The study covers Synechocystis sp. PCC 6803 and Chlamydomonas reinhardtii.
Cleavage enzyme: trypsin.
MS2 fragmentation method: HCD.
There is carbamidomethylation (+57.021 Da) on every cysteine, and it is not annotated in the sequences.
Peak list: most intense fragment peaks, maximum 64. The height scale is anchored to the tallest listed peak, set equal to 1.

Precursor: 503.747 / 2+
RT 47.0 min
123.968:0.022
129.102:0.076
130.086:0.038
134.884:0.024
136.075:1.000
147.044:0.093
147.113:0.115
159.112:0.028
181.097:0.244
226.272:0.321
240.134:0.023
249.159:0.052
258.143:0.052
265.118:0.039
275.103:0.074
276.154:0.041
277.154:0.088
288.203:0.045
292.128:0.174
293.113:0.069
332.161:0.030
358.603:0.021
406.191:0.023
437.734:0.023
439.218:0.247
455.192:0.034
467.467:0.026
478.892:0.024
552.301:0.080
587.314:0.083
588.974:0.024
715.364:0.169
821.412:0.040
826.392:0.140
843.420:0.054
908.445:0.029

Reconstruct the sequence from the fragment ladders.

The precursor at m/z 503.747 with charge 2+ has a neutral mass of 1005.479 Da.

The y series is read from the C-terminus and starts from water plus a proton (19.018):
y1 147.113: +128.095 = K
y2 276.154: +129.041 = E
y3 439.218: +163.064 = Y
y4 552.301: +113.083 = L/I
y5 715.364: +163.063 = Y
y6 843.420: +128.056 = Q
Between the last y ion and the whole peptide (MH+): 163.07 = Y

b-ion ladder, read starting at the N-terminus, from a single proton (1.007):
b2 292.128: +291.121 = possibly Q + Y
b3 455.192: +163.064 = Y

Spectrum assigned to YQYIYEK (calc. 1005.481 Da). The mass differences alone cannot distinguish L from I.

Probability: 99%
Assignments:
m/z 147.113: y1
m/z 276.154: y2
m/z 439.218: y3
m/z 552.301: y4
m/z 715.364: y5
m/z 843.420: y6
m/z 292.128: b2
m/z 455.192: b3
m/z 129.102: y1-H2O
m/z 130.086: y1-NH3
m/z 258.143: y2-H2O
m/z 826.392: y6-NH3
m/z 275.103: b2-NH3
m/z 249.159: internal-YI-CO
m/z 265.118: internal-YE-CO
m/z 277.154: internal-YI
m/z 293.113: internal-YE
m/z 136.075: imm Y